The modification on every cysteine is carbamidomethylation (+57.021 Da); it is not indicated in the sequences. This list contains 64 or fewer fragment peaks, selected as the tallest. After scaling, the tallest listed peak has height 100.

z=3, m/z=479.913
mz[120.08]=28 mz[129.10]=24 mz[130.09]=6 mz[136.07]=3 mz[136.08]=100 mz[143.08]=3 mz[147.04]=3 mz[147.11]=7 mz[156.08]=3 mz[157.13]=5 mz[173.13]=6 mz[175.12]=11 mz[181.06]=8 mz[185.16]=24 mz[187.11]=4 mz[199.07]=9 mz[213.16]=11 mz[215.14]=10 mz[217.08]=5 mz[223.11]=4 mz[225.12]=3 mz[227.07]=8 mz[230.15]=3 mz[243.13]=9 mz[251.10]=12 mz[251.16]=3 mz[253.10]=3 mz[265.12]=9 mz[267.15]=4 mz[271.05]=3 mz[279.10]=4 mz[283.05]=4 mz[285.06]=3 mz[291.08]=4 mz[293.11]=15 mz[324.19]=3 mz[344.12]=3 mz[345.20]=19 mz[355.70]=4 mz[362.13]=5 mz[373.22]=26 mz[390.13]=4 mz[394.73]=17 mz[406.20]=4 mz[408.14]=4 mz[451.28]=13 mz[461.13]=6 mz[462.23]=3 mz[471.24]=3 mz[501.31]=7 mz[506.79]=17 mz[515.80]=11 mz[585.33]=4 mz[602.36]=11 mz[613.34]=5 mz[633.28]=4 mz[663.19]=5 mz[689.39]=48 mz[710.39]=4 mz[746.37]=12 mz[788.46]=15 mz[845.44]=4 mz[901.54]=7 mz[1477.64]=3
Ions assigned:
- 175.12: y1 +R
- 373.22: y3 +PT
- 501.31: y4 +K
- 251.16: y4++
- 602.36: y5 +T
- 689.39: y6 +S
- 345.20: y6++
- 788.46: y7 +V
- 394.73: y7++
- 901.54: y8 +L
- 451.28: y8++
- 515.80: y9++ +E
- 408.14: b3 +EDY
- 585.33: y5-NH3
- 506.79: y9-H2O++
- 227.07: b2-H2O
- 390.13: b3-H2O
- 217.08: a2
- 185.16: int LV-CO
- 187.11: int VS
- 213.16: int LV
- 215.14: int EL-CO
- 225.12: int EL-H2O
- 230.15: int TK
- 243.13: int EL
- 251.10: int DY-CO
- 265.12: int YE-CO
- 279.10: int DY
- 293.11: int YE
- 406.20: int YEL
- 136.08: imm. Y
Possible peptides:
1. EDYELVSTKPTR (0.99)
Chemical formula: C62H100N16O23 | Monoisotopic mass: 1436.7147 Da

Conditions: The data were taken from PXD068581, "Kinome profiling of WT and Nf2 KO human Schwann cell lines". Source species: Homo sapiens. Experimental condition: strain: hTERT ipn02.3 2lambda Schwann cell line; material: cultured Schwann cells; genotype: NF2 knockout; clone: NF2 knockout clone 3; medium: DMEM with 10% fetal bovine serum; extract: multiplexed kinase inhibitor bead (MIB) enrichment. The digestion used trypsin. Spectra from Q Exactive HF, fragmentation method HCD.